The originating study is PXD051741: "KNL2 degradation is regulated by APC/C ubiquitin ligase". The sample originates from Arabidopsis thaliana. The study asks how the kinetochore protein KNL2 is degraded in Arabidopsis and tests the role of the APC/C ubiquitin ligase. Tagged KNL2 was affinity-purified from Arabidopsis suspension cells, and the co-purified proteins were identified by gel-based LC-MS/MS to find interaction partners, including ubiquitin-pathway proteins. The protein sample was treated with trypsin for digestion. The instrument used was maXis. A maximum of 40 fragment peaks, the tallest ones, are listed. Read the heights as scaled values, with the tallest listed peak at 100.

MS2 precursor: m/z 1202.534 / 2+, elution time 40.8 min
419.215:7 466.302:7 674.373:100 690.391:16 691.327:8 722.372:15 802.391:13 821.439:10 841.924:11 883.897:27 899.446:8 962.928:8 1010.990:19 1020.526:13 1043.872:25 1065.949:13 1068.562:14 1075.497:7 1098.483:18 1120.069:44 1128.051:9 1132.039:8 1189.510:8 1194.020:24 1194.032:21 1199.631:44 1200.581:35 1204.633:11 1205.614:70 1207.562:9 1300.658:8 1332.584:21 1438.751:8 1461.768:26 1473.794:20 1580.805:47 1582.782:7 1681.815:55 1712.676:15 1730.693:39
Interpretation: NSC[Carbamidomethyl]FEGDSFGTDVNTVPSTIEK
Reliability: 0.45
Runners-up: something unlisted (0.55)
Precursor neutral mass: 2403.053 Da
Annotation:
419.215 7 n/a
466.302 7 n/a
674.373 100 y6
690.391 16 n/a
691.327 8 n/a
722.372 15 n/a
802.391 13 n/a
821.439 10 n/a
841.924 11 n/a
883.897 27 n/a
899.446 8 n/a
962.928 8 n/a
1010.990 19 n/a
1020.526 13 n/a
1043.872 25 n/a
1065.949 13 n/a
1068.562 14 n/a
1075.497 7 n/a
1098.483 18 n/a
1120.069 44 n/a
1128.051 9 n/a
1132.039 8 n/a
1189.510 8 n/a
1194.020 24 precursor-NH3++
1194.032 21 n/a
1199.631 44 n/a
1200.581 35 n/a
1204.633 11 n/a
1205.614 70 n/a
1207.562 9 n/a
1300.658 8 n/a
1332.584 21 n/a
1438.751 8 n/a
1461.768 26 n/a
1473.794 20 n/a
1580.805 47 n/a
1582.782 7 n/a
1681.815 55 n/a
1712.676 15 b16-H2O
1730.693 39 b16